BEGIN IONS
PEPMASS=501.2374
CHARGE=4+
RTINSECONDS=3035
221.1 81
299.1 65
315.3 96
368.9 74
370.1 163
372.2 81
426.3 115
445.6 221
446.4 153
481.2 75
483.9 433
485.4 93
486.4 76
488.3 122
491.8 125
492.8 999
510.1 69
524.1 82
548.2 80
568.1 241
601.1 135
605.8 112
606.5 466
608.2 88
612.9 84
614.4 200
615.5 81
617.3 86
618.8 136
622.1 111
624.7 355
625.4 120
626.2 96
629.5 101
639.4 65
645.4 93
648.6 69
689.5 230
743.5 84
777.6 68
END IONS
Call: WMHGLENDEFEIEKPK
Conf.: confident, 99%
Alternatives: nothing close
Mods: none
Formula: C90H132N22O28S
Theoretical neutral mass: 2000.9302 Da
Share of listed intensity explained: 22%
Bond coverage: 7 of 15
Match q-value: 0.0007
Protein: Chromodomain-helicase-DNA-binding protein 6 (CHD6, Q8TD26)
Position in protein: 1946-1961
Organism: Homo sapiens
Residues the ladder does not order: W1-L5, E9-F10, I12-E13, K14-K16
Peak annotations: 372.2 is y3 | 510.1 is y8++ | 568.1 is y9++ | 614.4 is y5 | 615.5 is y5 iso1 | 624.7 is y10++ | 689.5 is y11++ | 743.5 is y6

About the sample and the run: The sample was taken from Homo sapiens. The digest was prepared with trypsin. The mass spectrometer used was LTQ Orbitrap Velos, with CID as the fragmentation method. Fragment m/z values are accurate only to about 0.5.